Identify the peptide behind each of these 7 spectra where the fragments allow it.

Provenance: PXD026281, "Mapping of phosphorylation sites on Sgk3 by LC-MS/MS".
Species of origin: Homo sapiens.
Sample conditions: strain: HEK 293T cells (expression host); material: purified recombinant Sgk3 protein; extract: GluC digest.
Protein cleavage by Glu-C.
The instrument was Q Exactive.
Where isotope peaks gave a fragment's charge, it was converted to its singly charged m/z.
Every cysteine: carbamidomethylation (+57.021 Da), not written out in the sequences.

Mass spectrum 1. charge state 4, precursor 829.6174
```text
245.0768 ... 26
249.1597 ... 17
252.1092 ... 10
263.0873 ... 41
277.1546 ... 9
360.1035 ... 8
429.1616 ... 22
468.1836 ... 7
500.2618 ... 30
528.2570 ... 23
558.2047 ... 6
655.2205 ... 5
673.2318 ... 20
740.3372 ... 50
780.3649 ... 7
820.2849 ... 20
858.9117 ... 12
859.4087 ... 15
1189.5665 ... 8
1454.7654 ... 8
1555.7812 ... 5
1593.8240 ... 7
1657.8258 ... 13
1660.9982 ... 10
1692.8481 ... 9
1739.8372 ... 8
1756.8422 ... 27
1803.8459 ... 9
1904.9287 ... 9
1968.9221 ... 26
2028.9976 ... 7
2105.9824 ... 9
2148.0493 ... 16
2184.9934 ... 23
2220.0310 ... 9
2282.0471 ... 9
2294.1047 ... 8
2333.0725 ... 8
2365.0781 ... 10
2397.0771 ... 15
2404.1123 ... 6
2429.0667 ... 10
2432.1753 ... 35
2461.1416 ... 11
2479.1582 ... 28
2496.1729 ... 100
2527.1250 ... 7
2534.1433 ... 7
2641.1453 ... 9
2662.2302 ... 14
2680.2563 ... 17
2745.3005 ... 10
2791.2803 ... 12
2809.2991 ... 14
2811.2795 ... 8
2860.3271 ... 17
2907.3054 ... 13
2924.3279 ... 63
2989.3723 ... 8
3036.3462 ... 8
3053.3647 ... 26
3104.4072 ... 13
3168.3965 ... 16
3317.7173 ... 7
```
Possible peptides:
1. LYNHPDVRAFLQM[Oxidation]DSPKHQSDPSEDEDE: confident
Elemental formula: C140H207N39O53S; Bond coverage: 14 of 27
Fragment matches:
* 263.0873 = y2
* 820.2849 = y7
* 277.1546 = b2
* 528.2570 = b4
* 740.3372 = b6
* 1454.7654 = b12
* 858.9117 = b14++
* 1803.8459 = b15
* 2028.9976 = b17
* 2294.1047 = b19
* 2496.1729 = b21
* 2680.2563 = b23
* 2809.2991 = b24
* 2924.3279 = b25
* 3053.3647 = b26
* 3168.3965 = b27
* 245.0768 = y2-H2O
* 2148.0493 = b18-H2O
* 2432.1753 = b21-CH4SO
* 2479.1582 = b21-NH3
* 2662.2302 = b23-H2O
* 2745.3005 = b24-CH4SO
* 2791.2803 = b24-H2O
* 2860.3271 = b25-CH4SO
* 2907.3054 = b25-NH3
* 2989.3723 = b26-CH4SO
* 3036.3462 = b26-NH3
* 3104.4072 = b27-CH4SO
* 249.1597 = a2
* 500.2618 = a4
* 252.1092 = internal NH
* 360.1035 = internal DED
* 429.1616 = internal DPSE
* 468.1836 = internal HQSD
* 558.2047 = internal PSEDE
* 673.2318 = internal PSEDED
* 859.4087 = b14++ isotope

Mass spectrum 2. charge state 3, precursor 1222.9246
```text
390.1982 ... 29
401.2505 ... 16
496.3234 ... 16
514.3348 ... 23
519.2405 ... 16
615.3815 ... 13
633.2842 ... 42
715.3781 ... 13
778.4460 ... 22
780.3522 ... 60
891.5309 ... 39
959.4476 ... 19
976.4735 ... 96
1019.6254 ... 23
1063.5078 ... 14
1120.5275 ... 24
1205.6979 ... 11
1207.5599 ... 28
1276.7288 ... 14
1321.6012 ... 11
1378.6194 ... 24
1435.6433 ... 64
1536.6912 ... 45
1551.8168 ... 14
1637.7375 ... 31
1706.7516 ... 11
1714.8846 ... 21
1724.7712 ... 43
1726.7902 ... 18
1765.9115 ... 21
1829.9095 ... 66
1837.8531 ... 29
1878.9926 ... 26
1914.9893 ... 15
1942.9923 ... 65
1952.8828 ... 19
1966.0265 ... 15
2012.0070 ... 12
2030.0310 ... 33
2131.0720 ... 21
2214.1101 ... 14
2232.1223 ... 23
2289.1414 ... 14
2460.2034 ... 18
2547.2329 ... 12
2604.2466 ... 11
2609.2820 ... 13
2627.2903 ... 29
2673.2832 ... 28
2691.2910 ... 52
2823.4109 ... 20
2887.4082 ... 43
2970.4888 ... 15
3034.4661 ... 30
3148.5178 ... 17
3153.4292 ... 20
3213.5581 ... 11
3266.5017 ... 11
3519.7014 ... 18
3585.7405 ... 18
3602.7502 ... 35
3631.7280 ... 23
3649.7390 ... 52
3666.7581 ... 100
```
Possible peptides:
1. SKGKITYLKGEAM[Oxidation]QYDLSTTGGNSGSPVFNEKNE: confident
Elemental formula: C157H248N42O57S; Bond coverage: 26 of 33
Fragment matches:
* 390.1982 = y3
* 519.2405 = y4
* 633.2842 = y5
* 780.3522 = y6
* 976.4735 = y8
* 1063.5078 = y9
* 1120.5275 = y10
* 1207.5599 = y11
* 1321.6012 = y12
* 1378.6194 = y13
* 1435.6433 = y14
* 1536.6912 = y15
* 1637.7375 = y16
* 1724.7712 = y17
* 1837.8531 = y18
* 1952.8828 = y19
* 3153.4292 = y29
* 3266.5017 = y30
* 401.2505 = b4
* 514.3348 = b5
* 615.3815 = b6
* 778.4460 = b7
* 891.5309 = b8
* 1019.6254 = b9
* 1205.6979 = b11
* 1276.7288 = b12
* 1551.8168 = b14
* 1714.8846 = b15
* 1829.9095 = b16
* 1942.9923 = b17
* 2030.0310 = b18
* 2131.0720 = b19
* 2232.1223 = b20
* 2289.1414 = b21
* 2460.2034 = b23
* 2547.2329 = b24
* 2604.2466 = b25
* 2691.2910 = b26
* 2887.4082 = b28
* 3034.4661 = b29
* 3148.5178 = b30
* 3519.7014 = b33
* 959.4476 = y8-NH3
* 1706.7516 = y17-H2O
* 496.3234 = b5-H2O
* 1765.9115 = b16-CH4SO
* 1878.9926 = b17-CH4SO
* 1966.0265 = b18-CH4SO
* 2012.0070 = b18-H2O
* 2214.1101 = b20-H2O
* 2627.2903 = b26-CH4SO
* 2673.2832 = b26-H2O
* 2823.4109 = b28-CH4SO
* 2970.4888 = b29-CH4SO
* 3213.5581 = b31-CH4SO
* 1914.9893 = a17
* 3666.7581 = precursor
* 715.3781 = internal PVFNEK

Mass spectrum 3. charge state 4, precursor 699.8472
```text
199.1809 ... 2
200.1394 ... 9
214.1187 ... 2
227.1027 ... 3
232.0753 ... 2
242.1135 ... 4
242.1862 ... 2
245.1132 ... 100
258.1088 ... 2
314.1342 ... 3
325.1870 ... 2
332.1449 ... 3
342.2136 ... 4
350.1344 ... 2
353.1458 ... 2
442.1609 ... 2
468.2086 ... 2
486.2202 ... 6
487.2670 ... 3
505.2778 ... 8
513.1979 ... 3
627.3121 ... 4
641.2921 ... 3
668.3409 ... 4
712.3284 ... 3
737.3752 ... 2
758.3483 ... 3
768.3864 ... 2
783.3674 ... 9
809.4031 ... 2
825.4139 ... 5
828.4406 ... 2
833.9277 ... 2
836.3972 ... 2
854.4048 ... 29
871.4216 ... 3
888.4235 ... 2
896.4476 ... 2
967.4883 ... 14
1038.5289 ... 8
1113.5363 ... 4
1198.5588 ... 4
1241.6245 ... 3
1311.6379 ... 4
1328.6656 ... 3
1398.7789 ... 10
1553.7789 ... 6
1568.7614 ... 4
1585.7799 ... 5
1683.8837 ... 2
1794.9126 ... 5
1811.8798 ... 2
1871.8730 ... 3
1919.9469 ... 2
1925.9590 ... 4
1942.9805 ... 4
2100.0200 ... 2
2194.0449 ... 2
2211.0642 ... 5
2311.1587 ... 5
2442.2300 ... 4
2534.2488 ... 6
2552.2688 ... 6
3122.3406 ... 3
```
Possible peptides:
1. AAAKYYDAIACLKNLQMKEQPGSPE: confident
Elemental formula: C122H194N32O39S2; Bond coverage: 17 of 24
Fragment matches:
* 245.1132 = y2
* 332.1449 = y3
* 486.2202 = y5
* 871.4216 = y8
* 1942.9805 = y17
* 214.1187 = b3
* 342.2136 = b4
* 505.2778 = b5
* 668.3409 = b6
* 783.3674 = b7
* 854.4048 = b8
* 967.4883 = b9
* 1038.5289 = b10
* 1198.5588 = b11
* 1311.6379 = b12
* 1553.7789 = b14
* 833.9277 = b15++
* 1794.9126 = b16
* 1925.9590 = b17
* 2311.1587 = b20
* 2552.2688 = b23
* 227.1027 = y2-H2O
* 314.1342 = y3-H2O
* 468.2086 = y5-H2O
* 1811.8798 = y16-H2O
* 325.1870 = b4-NH3
* 487.2670 = b5-H2O
* 836.3972 = b8-H2O
* 768.3864 = b14-H2O++
* 825.4139 = b15-NH3++
* 2534.2488 = b23-H2O
* 200.1394 = internal AK
* 232.0753 = internal AC
* 242.1135 = internal PGS
* 242.1862 = internal LK
* 258.1088 = internal EQ
* 350.1344 = internal YDA
* 442.1609 = internal YYD
* 513.1979 = internal YYDA

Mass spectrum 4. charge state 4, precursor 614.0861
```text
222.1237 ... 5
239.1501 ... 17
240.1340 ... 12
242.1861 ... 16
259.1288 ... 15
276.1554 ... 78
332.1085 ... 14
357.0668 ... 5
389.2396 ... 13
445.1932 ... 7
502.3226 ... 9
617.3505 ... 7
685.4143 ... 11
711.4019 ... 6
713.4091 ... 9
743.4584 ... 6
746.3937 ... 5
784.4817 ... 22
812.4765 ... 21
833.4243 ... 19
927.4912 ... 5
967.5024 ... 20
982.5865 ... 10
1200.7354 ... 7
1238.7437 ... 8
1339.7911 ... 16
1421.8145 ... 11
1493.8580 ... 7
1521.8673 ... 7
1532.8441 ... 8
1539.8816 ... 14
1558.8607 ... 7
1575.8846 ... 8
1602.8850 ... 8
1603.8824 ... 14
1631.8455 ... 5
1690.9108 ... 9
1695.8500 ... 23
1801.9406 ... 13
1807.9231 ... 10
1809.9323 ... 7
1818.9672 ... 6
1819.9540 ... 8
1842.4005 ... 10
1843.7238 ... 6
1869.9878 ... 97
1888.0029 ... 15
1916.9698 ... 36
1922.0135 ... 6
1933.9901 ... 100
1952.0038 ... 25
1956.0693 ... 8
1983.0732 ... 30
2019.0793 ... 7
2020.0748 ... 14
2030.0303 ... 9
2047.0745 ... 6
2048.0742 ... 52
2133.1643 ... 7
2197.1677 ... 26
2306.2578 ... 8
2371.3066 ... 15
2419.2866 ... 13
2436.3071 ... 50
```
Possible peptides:
1. QKGFRLVGLKFM[Oxidation]QASEDLLKE: fairly confident
Elemental formula: C110H181N29O32S; Bond coverage: 9 of 20
Fragment matches:
* 276.1554 = y2
* 389.2396 = y3
* 502.3226 = y4
* 746.3937 = y6
* 833.4243 = y7
* 2197.1677 = y19
* 617.3505 = b5
* 1421.8145 = b12
* 711.4019 = b12++
* 1952.0038 = b17
* 2306.2578 = b20
* 259.1288 = y2-NH3
* 2133.1643 = y19-CH4SO
* 239.1501 = b2-H2O
* 240.1340 = b2-NH3
* 222.1237 = b4-H2O++
* 713.4091 = b6-NH3
* 812.4765 = b7-NH3
* 982.5865 = b9-NH3
* 1532.8441 = b13-NH3
* 1602.8850 = b14-H2O
* 1603.8824 = b14-NH3
* 1690.9108 = b15-NH3
* 1818.9672 = b16-H2O
* 1819.9540 = b16-NH3
* 1888.0029 = b17-CH4SO
* 1933.9901 = b17-H2O
* 967.5024 = b17-H2O++
* 2047.0745 = b18-H2O
* 2048.0742 = b18-NH3
* 242.1861 = internal LK
* 332.1085 = internal SED
* 445.1932 = internal SEDL

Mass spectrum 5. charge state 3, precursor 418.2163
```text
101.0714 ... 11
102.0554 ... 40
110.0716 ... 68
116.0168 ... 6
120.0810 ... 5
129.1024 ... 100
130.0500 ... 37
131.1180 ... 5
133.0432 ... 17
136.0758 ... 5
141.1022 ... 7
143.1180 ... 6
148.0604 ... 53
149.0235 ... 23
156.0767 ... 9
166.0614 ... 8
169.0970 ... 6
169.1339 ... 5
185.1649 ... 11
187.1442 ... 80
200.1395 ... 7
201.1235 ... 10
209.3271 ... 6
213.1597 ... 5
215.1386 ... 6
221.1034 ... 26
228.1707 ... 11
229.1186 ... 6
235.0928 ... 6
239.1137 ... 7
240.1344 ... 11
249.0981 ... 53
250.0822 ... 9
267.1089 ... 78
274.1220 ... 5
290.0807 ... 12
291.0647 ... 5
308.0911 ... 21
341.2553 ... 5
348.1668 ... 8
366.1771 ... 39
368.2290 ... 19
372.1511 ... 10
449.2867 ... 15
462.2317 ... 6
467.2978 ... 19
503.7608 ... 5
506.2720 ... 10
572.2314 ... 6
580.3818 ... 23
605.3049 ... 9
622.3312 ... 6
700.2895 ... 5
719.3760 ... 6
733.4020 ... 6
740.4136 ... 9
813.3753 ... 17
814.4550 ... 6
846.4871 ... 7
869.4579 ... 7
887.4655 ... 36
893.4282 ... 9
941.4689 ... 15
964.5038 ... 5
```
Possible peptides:
1. VEHPAAKVLCE: confident
Elemental formula: C54H89N15O17S; Bond coverage: 7 of 10
Fragment matches:
* 148.0604 = y1
* 308.0911 = y2
* 719.3760 = y6
* 887.4655 = y8
* 229.1186 = b2
* 366.1771 = b3
* 605.3049 = b6
* 733.4020 = b7
* 130.0500 = y1-H2O
* 290.0807 = y2-H2O
* 869.4579 = y8-H2O
* 503.7608 = y9-H2O++
* 348.1668 = b3-H2O
* 814.4550 = b8-H2O
* 201.1235 = a2
* 240.1344 = internal PAA
* 341.2553 = internal KVL
* 368.2290 = internal PAAK
* 467.2978 = internal PAAKV
* 580.3818 = internal PAAKVL
* 102.0554 = E immonium
* 110.0716 = H immonium
* 133.0432 = C(cam) immonium

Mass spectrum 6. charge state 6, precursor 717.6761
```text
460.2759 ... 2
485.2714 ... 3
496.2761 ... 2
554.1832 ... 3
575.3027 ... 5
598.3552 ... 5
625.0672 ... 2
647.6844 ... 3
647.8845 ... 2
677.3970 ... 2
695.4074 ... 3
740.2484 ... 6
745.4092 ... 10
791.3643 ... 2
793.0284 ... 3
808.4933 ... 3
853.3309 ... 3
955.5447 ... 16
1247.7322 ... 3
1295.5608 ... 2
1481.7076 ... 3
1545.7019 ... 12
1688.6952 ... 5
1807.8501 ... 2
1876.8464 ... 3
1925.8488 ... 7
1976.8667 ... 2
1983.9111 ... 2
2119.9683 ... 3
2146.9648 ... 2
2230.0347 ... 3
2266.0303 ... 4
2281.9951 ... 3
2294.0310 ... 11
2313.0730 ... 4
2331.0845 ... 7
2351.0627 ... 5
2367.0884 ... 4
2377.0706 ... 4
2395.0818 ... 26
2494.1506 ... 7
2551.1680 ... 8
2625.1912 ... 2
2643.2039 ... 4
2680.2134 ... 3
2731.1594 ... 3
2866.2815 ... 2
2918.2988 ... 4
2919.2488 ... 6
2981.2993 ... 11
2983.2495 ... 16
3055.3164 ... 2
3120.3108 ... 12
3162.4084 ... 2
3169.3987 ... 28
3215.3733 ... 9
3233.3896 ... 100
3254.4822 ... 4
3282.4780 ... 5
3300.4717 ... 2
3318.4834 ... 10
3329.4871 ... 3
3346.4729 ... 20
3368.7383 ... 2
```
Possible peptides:
1. IHLEGRCGGRM[Oxidation]FDCRDVAFTVGEGEDHDIPIGIDKALE: fairly confident
Elemental formula: C182H286N54O61S3; Bond coverage: 15 of 37
Fragment matches:
* 460.2759 = y4
* 575.3027 = y5
* 745.4092 = y7
* 955.5447 = y9
* 1545.7019 = b13
* 1976.8667 = b16
* 2146.9648 = b18
* 2294.0310 = b19
* 2395.0818 = b20
* 2494.1506 = b21
* 2551.1680 = b22
* 2680.2134 = b23
* 2866.2815 = b25
* 2981.2993 = b26
* 3233.3896 = b28
* 3346.4729 = b29
* 1481.7076 = b13-CH4SO
* 1688.6952 = b14-NH3
* 2230.0347 = b19-CH4SO
* 2331.0845 = b20-CH4SO
* 2377.0706 = b20-H2O
* 3169.3987 = b28-CH4SO
* 3215.3733 = b28-H2O
* 3282.4780 = b29-CH4SO
* 2266.0303 = a19
* 2367.0884 = a20
* 3318.4834 = a29
* 496.2761 = internal PIGID

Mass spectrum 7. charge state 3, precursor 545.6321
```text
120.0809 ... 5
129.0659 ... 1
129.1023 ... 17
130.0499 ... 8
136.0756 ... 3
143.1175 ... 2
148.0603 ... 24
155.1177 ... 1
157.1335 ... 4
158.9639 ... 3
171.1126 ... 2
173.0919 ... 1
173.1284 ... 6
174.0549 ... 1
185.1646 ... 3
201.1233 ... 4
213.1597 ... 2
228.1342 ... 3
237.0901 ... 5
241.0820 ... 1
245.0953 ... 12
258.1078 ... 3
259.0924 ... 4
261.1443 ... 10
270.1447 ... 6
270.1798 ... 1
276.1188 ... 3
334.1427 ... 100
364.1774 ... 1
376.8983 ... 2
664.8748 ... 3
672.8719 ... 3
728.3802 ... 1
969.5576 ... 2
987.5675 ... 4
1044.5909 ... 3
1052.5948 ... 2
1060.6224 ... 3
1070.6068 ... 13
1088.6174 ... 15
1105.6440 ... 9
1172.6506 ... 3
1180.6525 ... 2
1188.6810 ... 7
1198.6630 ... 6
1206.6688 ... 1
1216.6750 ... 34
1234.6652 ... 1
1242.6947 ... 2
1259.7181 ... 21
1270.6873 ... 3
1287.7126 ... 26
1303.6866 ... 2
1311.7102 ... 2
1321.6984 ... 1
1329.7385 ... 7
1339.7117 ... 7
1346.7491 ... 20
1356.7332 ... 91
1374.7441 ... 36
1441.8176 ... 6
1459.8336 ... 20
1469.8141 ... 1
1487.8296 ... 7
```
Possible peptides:
1. RAKRTLSSSTQASIE: tentative
2. RAKRTLSSSTQASLE: tentative
I/L variants: identical fragment masses.
Fragment matches for the leading candidate:
* 148.0603 = y1
* 261.1443 = y2
* 987.5675 = b9
* 1088.6174 = b10
* 1216.6750 = b11
* 1287.7126 = b12
* 1374.7441 = b13
* 1487.8296 = b14
* 130.0499 = y1-H2O
* 969.5576 = b9-H2O
* 1070.6068 = b10-H2O
* 1198.6630 = b11-H2O
* 1270.6873 = b12-NH3
* 1356.7332 = b13-H2O
* 1469.8141 = b14-H2O
* 1060.6224 = a10
* 1188.6810 = a11
* 1259.7181 = a12
* 1346.7491 = a13
* 1459.8336 = a14
* 173.1284 = internal LS-CO
* 201.1233 = internal LS
* 258.1078 = internal SST-H2O
* 276.1188 = internal SST